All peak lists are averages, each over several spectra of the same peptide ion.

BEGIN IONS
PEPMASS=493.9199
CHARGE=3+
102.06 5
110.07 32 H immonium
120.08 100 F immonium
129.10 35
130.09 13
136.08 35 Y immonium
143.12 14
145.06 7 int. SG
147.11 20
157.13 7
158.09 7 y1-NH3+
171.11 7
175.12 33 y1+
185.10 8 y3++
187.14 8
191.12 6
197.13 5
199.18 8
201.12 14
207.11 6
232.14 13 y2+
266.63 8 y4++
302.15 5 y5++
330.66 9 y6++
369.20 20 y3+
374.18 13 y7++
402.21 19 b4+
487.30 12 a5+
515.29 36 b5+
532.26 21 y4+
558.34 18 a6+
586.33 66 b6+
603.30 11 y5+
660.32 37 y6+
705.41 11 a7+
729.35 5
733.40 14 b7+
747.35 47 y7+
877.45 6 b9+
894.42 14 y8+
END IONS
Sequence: RSGTIAFSGAYHGR - near certain, 99%
Chemical formula: C64H98N22O19
Share of listed intensity explained: 80%
Cleavages seen: 10 of 13
From protein: 4-aminobutyrate aminotransferase GabT (gabT, P22256)
Protein positions: 128-141
Species: Escherichia coli
Order not shown by the fragments: R1-T4

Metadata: The sample originates from Escherichia coli. Fragmentation by HCD.